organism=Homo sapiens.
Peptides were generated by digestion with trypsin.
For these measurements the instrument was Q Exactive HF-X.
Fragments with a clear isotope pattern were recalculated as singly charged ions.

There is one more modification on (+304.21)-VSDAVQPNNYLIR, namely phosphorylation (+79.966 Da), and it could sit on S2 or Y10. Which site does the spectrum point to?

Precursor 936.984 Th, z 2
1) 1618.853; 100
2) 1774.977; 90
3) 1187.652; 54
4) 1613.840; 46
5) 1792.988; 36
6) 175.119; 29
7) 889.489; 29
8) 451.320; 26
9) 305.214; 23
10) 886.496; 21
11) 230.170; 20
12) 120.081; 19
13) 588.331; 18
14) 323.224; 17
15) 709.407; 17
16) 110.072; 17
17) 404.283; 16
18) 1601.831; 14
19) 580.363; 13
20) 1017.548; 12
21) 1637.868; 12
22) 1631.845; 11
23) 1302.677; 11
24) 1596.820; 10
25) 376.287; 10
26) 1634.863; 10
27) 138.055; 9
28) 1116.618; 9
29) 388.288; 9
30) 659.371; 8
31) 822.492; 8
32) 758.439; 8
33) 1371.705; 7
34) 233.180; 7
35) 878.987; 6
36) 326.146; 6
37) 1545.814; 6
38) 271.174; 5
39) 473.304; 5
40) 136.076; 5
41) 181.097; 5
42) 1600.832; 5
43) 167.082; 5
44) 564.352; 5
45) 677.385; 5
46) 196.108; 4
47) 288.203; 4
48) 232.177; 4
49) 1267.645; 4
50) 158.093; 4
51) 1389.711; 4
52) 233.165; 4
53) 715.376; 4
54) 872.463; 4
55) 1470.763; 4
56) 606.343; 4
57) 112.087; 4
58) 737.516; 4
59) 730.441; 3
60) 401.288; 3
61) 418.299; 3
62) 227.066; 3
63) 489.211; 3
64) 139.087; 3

Compatible with y7 at 889.489, y8 at 1017.548 and y10 at 1187.652: S2. Not compatible: Y10. The modification is on S2: (+304.21)-VS(+79.97)DAVQPNNYLIR.

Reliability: 99%
Identified fragments: 112.087 Imm-R-NH3; 136.076 Imm-Y; 158.093 y1-NH3; 175.119 y1; 271.174 y2-NH3; 288.203 y2; 305.214 whole tag; 326.146 internal-PNN; 376.287 a1; 401.288 y3; 404.283 b1; 473.304 b2-H3PO4; 489.211 internal-PNNY; 564.352 y4; 588.331 b3-H3PO4; 659.371 b4-H3PO4; 715.376 internal-PNNYLI; 758.439 b5-H3PO4; 872.463 y7-NH3; 886.496 b6-H3PO4; 889.489 y7; 1017.548 y8; 1116.618 y9; 1187.652 y10; 1302.677 y11; 1371.705 y12-H3PO4